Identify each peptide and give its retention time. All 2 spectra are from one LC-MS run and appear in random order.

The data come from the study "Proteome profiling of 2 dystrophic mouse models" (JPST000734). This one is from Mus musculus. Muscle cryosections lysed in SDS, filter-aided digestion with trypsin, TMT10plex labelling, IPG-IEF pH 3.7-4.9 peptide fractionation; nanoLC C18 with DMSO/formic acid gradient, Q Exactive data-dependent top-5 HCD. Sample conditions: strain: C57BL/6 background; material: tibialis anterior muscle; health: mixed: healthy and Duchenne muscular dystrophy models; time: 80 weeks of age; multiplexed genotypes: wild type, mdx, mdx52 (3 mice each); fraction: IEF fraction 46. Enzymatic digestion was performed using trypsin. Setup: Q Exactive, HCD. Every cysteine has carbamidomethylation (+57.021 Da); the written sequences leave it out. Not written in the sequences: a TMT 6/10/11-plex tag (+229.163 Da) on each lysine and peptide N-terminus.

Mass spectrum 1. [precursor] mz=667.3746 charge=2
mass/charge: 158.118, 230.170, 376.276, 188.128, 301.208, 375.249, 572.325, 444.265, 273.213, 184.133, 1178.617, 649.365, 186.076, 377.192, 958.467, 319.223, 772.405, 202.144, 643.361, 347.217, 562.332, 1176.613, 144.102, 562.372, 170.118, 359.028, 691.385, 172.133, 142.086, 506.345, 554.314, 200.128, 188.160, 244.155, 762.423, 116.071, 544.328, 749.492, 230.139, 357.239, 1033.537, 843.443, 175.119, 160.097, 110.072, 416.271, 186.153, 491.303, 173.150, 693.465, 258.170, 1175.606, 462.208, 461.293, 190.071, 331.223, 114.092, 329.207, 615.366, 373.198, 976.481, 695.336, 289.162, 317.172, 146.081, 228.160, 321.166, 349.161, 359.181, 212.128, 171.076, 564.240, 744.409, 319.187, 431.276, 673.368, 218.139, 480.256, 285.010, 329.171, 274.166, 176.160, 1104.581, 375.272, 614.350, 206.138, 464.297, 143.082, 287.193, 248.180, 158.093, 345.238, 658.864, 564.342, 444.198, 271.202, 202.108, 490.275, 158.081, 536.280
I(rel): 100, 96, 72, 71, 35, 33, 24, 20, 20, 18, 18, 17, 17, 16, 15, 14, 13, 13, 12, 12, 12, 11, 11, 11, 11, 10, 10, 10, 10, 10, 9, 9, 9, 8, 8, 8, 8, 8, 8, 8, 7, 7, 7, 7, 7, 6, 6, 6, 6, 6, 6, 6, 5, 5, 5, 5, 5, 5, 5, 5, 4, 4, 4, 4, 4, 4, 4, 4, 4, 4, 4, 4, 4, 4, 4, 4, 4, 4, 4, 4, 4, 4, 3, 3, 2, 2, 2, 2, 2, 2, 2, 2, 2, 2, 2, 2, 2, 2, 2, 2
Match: AE[+14.0157]QAEADK (good)
Annotation:
230.17,tag ion
273.21,a1
301.21,b1
373.20,y5-NH3(2+)
376.28,y1
416.27,a2
444.27,b2
491.30,y2
544.33,a3
554.31,b3-H2O
572.33,b3
615.37,a4
643.36,b4
658.86,p-NH3(2+)
673.37,y4-H2O
691.39,y4
744.41,y5-H2O
762.42,y5
772.41,b5
843.44,b6
958.47,b7
1033.54,y7
tR = 20.5 min

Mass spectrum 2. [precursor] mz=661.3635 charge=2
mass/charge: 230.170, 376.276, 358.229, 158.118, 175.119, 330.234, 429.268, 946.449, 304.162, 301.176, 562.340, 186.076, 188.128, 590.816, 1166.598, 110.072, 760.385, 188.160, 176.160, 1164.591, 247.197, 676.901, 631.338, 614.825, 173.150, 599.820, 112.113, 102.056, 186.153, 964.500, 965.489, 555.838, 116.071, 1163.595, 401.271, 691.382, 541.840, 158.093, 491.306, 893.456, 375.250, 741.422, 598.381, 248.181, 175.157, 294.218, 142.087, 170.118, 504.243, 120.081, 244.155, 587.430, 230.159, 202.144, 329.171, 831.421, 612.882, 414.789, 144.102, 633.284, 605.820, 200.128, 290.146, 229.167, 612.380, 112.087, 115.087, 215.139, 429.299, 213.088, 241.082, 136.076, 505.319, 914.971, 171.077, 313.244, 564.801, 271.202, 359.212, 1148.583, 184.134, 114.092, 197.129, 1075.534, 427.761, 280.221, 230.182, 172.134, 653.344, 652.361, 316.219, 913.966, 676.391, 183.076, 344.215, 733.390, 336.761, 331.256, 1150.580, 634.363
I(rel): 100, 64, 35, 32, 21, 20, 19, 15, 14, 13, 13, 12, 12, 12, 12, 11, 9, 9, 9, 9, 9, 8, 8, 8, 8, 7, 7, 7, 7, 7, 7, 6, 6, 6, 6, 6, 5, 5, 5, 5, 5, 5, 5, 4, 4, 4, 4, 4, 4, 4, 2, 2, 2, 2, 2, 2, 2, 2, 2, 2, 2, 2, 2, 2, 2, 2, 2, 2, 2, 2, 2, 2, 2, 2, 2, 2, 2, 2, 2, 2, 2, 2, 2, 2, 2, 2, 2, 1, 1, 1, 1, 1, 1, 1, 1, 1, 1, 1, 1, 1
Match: QAW[+15.9949]EADK (good)
Annotation:
102.06,immonium E
230.17,tag ion
330.23,a1
358.23,b1
376.28,y1
401.27,a2
429.27,b2
491.31,y2
562.34,y3
631.34,b3
652.36,p-H2O(2+)
691.38,y4
760.39,b4
831.42,b5
893.46,y5
946.45,b6
964.50,y6
tR = 25.4 min